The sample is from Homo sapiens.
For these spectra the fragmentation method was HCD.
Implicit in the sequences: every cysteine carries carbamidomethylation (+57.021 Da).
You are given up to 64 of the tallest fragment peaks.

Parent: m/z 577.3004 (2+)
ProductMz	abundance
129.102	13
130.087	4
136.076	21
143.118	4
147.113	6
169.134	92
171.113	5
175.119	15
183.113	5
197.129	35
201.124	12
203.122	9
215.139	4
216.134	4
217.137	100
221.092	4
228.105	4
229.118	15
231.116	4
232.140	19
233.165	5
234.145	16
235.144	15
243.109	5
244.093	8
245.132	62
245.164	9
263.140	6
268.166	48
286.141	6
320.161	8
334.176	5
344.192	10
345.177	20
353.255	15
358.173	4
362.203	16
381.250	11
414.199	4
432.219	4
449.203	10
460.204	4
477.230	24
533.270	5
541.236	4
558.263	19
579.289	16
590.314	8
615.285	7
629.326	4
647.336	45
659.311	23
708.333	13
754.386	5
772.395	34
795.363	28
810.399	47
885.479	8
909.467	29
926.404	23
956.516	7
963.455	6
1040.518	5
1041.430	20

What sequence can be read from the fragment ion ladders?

A precursor at m/z 577.3004 with charge 2+ means a neutral mass of 1152.586 Da.

y ladder from the C-terminus, baseline water + proton = 19.018:
y1 147.113: +128.095 = K
y2 234.145: +87.032 = S
y3 362.203: +128.058 = Q
y4 477.230: +115.027 = D
y5 590.314: +113.084 = L/I
y6 647.336: +57.022 = G
y7 810.399: +163.063 = Y
y8 909.467: +99.068 = V
Gap between the last y ion and the whole peptide (MH+): 244.13 = a gap consistent with F + P, or L/I + M

These singly charged ions give only part of the sequence: [gap 244.13]VYGLDQSK. Any L could be I.

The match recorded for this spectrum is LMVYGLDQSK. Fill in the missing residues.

244.13: LM, 244.125 by calculation
Its calculated mass is 1152.585 Da, and the precursor gives 1152.586.

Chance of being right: 99%
What each peak is: y_1-18 129.10 | y_1-17 130.09 | immonium Y 136.08 | GL-28 internal 143.12 | y_1 147.11 | GL internal 171.11 | LD-28 internal 201.12 | MV-28 internal 203.12 | y_2-18 216.13 | a_2 217.14 | YG internal 221.09 | LD internal 229.12 | MV internal 231.12 | y_2 234.15 | VY-28 internal 235.14 | DQ internal 244.09 | b_2 245.13 | VY internal 263.14 | GLD internal 286.14 | VYG internal 320.16 | YGL internal 334.18 | y_3-18 344.19 | y_3-17 345.18 | y_3 362.20 | GLDQ internal 414.20 | YGLD internal 449.20 | y_4-17 460.20 | y_4 477.23 | y_5 590.31 | y_6-18 629.33 | y_6 647.34 | y_7 810.40 | y_8 909.47